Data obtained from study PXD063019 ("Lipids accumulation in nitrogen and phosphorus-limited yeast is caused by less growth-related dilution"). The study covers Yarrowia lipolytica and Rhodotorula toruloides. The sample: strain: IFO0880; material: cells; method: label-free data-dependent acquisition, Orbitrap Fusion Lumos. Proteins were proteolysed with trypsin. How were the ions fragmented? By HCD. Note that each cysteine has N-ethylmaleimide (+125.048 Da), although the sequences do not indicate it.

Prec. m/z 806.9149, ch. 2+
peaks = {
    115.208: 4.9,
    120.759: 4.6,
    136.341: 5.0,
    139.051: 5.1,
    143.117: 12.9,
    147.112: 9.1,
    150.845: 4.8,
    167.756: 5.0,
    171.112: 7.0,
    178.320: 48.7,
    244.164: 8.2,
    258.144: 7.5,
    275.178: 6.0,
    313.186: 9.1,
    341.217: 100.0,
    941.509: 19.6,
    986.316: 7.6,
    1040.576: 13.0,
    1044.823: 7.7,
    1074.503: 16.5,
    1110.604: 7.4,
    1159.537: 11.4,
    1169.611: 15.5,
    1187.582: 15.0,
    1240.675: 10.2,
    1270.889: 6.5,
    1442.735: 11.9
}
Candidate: VASDAEVEMNLLPPK - 99%
Molecular formula: C70H117N17O24S
Calculated monoisotopic mass: 1611.8178 Da
Share of listed intensity explained: 54%
Neutral mass: 1611.815 Da
Peak annotations: 341.217 is y3 | 941.509 is y8 | 1169.611 is y10 | 1040.576 is y9 | 143.117 is a2 | 1159.537 is b11 | 147.112 is y1 | 244.164 is y2 | 258.144 is b3 | 171.112 is b2